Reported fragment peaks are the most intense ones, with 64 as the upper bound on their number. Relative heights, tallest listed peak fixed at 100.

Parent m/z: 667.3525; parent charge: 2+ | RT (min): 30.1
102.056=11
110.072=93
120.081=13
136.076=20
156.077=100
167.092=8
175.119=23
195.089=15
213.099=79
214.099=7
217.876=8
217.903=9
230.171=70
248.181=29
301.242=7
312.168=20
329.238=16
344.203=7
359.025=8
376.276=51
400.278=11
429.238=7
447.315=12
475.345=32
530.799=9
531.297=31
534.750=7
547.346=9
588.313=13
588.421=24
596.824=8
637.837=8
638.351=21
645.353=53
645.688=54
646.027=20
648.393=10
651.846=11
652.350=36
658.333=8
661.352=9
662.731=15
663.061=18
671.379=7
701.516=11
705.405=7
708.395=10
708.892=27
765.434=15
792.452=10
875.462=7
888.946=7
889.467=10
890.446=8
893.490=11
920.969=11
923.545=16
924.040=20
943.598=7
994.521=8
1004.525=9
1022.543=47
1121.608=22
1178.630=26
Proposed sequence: [TMT6plex]-VAFTGSTEVGH
Est. probability: 99%
PTMs: a TMT 6/10/11-plex tag on the N-terminus; Chemical formula: C56[13C]4H93N14[15N]O19; Theoretical neutral mass: 1332.6877 Da; Share of listed intensity explained: 44%; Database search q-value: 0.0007; Observed mass: 1332.690 Da; Peptide ends: one end was not made by the enzyme; Residues the ladder does not order: G5-S6
Assigned peaks:
102.056=11 <imm(E)>
110.072=93 <imm(H)>
120.081=13 <imm(F)>
136.076=20 <?>
156.077=100 <y1>
167.092=8 <?>
175.119=23 <?>
195.089=15 <y2-18>
213.099=79 <y2>
214.099=7 <?>
217.876=8 <?>
217.903=9 <?>
230.171=70 <intact tag>
248.181=29 <?>
301.242=7 <a1>
312.168=20 <y3>
329.238=16 <b1>
344.203=7 <?>
359.025=8 <?>
376.276=51 <?>
400.278=11 <b2>
429.238=7 <?>
447.315=12 <?>
475.345=32 <?>
530.799=9 <?>
531.297=31 <?>
534.750=7 <?>
547.346=9 <b3>
588.313=13 <?>
588.421=24 <?>
596.824=8 <?>
637.837=8 <?>
638.351=21 <?>
645.353=53 <?>
645.688=54 <?>
646.027=20 <?>
648.393=10 <b4>
651.846=11 <?>
652.350=36 <?>
658.333=8 <?>
661.352=9 <?>
662.731=15 <?>
663.061=18 <?>
671.379=7 <?>
701.516=11 <?>
705.405=7 <?>
708.395=10 <?>
708.892=27 <?>
765.434=15 <?>
792.452=10 <b6>
875.462=7 <?>
888.946=7 <?>
889.467=10 <?>
890.446=8 <?>
893.490=11 <b7>
920.969=11 <?>
923.545=16 <?>
924.040=20 <?>
943.598=7 <?>
994.521=8 <?>
1004.525=9 <b8-18>
1022.543=47 <b8>
1121.608=22 <b9>
1178.630=26 <b10>

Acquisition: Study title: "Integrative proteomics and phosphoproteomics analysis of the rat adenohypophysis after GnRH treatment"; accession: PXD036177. Material from Rattus norvegicus was analysed. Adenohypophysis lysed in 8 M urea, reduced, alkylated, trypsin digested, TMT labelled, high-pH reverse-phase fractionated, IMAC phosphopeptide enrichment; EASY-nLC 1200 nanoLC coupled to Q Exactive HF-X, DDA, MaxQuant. Conditions of this sample: material: adenohypophysis; multiplexed conditions: negative control and GnRH (gonadorelin) treated. enzyme=trypsin. These are HCD spectra.